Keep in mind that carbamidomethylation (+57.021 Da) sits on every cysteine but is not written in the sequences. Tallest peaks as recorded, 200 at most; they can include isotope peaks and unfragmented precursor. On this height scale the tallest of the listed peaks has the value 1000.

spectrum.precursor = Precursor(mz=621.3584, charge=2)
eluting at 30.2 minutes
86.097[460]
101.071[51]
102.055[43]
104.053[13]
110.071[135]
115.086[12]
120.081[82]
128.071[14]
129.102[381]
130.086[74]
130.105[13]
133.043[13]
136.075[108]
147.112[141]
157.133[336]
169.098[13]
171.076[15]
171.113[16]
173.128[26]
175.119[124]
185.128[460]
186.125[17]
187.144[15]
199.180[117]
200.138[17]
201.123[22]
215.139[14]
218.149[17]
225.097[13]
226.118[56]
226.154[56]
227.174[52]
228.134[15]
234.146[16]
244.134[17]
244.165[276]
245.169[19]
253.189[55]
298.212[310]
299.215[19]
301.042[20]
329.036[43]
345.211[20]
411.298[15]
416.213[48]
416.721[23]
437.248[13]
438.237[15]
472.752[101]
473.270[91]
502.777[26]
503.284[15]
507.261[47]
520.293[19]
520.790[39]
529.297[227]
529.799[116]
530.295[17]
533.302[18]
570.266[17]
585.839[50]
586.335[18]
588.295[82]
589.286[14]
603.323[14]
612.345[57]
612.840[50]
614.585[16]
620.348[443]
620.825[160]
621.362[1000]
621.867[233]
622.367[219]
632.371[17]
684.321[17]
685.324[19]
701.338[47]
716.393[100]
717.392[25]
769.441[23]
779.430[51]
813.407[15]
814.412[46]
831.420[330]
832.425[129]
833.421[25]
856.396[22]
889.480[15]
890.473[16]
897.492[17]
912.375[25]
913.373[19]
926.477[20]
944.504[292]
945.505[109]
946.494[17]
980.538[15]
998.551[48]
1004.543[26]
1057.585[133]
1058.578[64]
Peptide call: ALLIDKDQTPK
Estimated probability: 99%
Other contenders: n/a
Molecular formula: C55H96N14O18
Calculated monoisotopic mass: 1240.7027 Da
Intensity explained: 57%
Cleavages seen: 10 of 10
Source protein: 3-hydroxyisobutyryl-CoA hydrolase, mitochondrial (A0A7M7QK53)
Peak annotations: 147.112 y1 | 244.165 y2 | 345.211 y3 | 473.270 y4 | 588.295 y5 | 716.393 y6 | 831.420 y7 | 416.213 y7 2+ | 944.504 y8 | 472.752 y8 2+ | 1057.585 y9 | 529.297 y9 2+ | 585.839 y10 2+ | 185.128 b2 | 298.212 b3 | 411.298 b4 | 769.441 b7 | 897.492 b8 | 998.551 b9 | 129.102 y1-H2O | 130.086 y1-NH3 | 226.154 y2-H2O | 813.407 y7-H2O | 520.293 y9-H2O 2+ | 520.790 y9-NH3 2+ | 980.538 b9-H2O | 157.133 a2 | 612.345 parent-H2O 2+ | 199.180 internal LL-CO | 227.174 internal LL | 86.097 imm(L/I) | 101.071 imm(Q) | 130.105 y1-H2O isotope | 245.169 y2 isotope | 299.215 b3 isotope | 529.799 y9 2+ isotope | 530.295 y9 2+ 2nd isotope | 586.335 y10 2+ isotope | 717.392 y6 isotope | 832.425 y7 isotope | 833.421 y7 2nd isotope | 945.505 y8 isotope

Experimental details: Sample organism: Nasonia vitripennis. Digestion enzyme: trypsin. Source instrument: Q Exactive HF.